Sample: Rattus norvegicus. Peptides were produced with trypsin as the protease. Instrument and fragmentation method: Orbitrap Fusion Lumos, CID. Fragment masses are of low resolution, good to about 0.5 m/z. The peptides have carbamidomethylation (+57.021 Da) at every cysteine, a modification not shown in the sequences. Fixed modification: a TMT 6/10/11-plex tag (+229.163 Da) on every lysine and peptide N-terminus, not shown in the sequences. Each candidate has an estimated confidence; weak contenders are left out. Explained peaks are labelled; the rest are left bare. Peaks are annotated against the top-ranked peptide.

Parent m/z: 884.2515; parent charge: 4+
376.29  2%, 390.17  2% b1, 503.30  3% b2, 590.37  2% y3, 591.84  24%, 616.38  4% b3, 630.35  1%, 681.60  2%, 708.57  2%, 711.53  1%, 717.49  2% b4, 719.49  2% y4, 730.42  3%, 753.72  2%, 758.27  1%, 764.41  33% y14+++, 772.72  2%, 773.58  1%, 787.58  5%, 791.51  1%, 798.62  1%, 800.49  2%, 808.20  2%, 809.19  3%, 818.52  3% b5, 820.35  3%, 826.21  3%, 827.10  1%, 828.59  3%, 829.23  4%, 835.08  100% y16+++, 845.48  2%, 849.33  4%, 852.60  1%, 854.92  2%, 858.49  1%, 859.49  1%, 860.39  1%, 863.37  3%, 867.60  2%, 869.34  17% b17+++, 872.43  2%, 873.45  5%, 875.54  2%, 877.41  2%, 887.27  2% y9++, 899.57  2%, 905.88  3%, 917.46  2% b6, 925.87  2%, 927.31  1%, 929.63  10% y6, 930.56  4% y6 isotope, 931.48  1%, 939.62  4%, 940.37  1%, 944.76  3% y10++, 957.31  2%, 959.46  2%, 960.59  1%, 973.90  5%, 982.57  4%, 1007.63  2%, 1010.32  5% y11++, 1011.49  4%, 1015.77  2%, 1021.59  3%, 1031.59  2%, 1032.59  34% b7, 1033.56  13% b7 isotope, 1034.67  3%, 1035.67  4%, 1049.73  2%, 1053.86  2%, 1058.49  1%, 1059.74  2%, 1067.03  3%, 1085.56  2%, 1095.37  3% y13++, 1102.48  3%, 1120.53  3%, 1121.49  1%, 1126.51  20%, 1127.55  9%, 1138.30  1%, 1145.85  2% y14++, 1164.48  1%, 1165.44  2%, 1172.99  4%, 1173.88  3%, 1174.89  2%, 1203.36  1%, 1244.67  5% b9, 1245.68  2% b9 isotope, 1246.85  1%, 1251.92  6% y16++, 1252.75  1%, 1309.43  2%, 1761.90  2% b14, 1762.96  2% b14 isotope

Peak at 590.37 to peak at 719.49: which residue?
Difference 129.12, in line with glutamate (E) (residue mass 129.04).

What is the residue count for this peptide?
It has 23 residues.

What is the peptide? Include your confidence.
{"CLLTTVDPDTGIMDKKEPLETLK": "confident"}

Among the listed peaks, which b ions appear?
b1, b2, b3, b4, b5, b6, b7, b9, b14 and b17.

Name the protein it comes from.
RCG20363, isoform CRA_a (Mtarc1, A6JGP5), residues 276 to 298 (other genes whose proteins hold it: 1).